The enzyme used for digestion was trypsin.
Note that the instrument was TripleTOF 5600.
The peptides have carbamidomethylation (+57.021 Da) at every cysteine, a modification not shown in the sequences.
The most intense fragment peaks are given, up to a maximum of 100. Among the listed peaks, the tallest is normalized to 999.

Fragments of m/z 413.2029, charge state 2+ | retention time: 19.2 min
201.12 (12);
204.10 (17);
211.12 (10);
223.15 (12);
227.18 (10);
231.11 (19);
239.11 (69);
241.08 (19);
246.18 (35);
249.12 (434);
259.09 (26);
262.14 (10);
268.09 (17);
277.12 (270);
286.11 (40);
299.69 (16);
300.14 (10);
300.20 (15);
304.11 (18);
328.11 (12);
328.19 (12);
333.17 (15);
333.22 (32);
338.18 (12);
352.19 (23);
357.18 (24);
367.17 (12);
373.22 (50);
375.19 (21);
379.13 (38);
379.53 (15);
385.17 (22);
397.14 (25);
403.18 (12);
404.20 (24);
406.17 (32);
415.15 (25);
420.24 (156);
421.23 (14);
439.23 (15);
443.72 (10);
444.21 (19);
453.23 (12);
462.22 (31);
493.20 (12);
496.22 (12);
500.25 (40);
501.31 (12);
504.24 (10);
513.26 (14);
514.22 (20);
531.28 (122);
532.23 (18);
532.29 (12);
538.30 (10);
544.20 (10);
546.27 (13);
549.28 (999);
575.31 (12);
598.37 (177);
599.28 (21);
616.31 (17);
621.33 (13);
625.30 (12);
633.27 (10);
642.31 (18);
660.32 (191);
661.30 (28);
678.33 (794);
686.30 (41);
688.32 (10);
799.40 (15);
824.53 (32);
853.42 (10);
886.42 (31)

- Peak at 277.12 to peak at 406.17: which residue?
  The spacing comes out at 129.05. That corresponds to glutamate (E), residue mass 129.04.

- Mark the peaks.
  internal EE-H2O = 241.08 | y2 = 246.18 | a2 = 249.12 | internal EE = 259.09 | b2 = 277.12 | internal ESS-H2O = 286.11 | internal ESS = 304.11 | y3 = 333.22 | internal ESSV = 403.18 | precursor-H2O++ = 404.20 | b3 = 406.17 | y4 = 420.24 | y5-H2O = 531.28 | y5 = 549.28 | y6-H2O = 660.32 | y6-NH3 = 661.30 | y6 = 678.33

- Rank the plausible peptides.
  FEESSVK
Confidence: secure